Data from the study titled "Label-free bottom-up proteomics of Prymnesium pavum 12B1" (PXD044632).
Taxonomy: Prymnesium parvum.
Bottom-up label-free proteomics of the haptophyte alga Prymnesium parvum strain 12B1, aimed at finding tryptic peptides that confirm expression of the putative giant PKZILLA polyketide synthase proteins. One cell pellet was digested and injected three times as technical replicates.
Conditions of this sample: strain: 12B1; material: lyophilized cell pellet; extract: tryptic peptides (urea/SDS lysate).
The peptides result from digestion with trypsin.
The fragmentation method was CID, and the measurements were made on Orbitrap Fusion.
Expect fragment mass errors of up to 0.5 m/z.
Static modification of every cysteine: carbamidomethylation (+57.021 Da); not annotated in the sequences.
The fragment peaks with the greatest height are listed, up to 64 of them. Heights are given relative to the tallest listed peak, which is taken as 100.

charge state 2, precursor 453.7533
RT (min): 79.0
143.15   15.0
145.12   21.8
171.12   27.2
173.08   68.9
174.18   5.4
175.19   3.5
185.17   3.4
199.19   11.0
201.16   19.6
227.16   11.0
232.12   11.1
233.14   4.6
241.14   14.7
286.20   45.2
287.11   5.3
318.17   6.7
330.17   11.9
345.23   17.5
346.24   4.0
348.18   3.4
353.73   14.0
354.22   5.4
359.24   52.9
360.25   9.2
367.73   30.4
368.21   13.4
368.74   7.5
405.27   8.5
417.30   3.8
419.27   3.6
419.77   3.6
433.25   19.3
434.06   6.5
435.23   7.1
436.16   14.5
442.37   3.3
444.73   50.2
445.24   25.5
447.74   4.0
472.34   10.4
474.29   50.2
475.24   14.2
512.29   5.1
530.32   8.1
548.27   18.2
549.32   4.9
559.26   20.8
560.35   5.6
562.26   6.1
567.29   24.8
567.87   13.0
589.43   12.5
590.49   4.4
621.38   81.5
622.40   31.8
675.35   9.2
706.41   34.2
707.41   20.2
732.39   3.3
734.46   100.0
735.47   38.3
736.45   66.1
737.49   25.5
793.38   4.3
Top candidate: TALFELGR (0.99)
PTMs: none | Error: -5.5 ppm | Cleavages seen: 6 of 7 | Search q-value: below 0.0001 | Protein's organism: Prymnesium parvum | Neutral mass: 905.492 Da
Peak identities: 232.12 = y2, 345.23 = y3, 474.29 = y4, 621.38 = y5, 734.46 = y6, 367.73 = y6(2+), 173.08 = b2, 286.20 = b3, 433.25 = b4, 562.26 = b5, 675.35 = b6, 732.39 = b7, 145.12 = a2, 405.27 = a4, 444.73 = precursor-H2O(2+), 434.06 = b4 iso1, 475.24 = y4 iso1, 622.40 = y5 iso1, 735.47 = y6 iso1